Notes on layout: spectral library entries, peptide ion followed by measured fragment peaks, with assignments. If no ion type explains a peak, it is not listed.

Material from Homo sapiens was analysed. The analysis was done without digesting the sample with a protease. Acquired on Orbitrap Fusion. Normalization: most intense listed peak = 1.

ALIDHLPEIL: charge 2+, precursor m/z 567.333
[86.097,0.467] [immonium L/I]
[102.055,0.013] [immonium E]
[110.072,0.039] [immonium H]
[132.103,0.128] [y1]
[157.134,0.068] [a2]
[185.130,0.037] [b2]
[227.105,0.023] [internal PE]
[227.177,0.017] [y2-H2O]
[245.188,0.037] [y2]
[251.152,0.018] [internal HL]
[253.095,0.035] [internal DH]
[366.180,0.062] [internal IDH]
[445.246,0.036] [b8 2+]
[471.284,0.027] [y4]
[475.271,0.012] [y8 2+]
[479.265,0.038] [internal LIDH]
[522.307,0.054] [a5]
[550.304,0.114] [b5]
[558.326,0.019] [prec-H2O 2+]
[635.393,0.040] [a6]
[645.378,0.014] [b6-H2O]
[663.388,0.268] [b6]
[760.443,0.015] [b7]
[818.442,0.017] [y7-H2O]
[889.485,0.548] [b8]
[949.540,0.033] [y8]
[974.580,0.020] [a9]
[1002.569,0.658] [b9]
[1133.667,1.000] [prec]
Conf.: 99%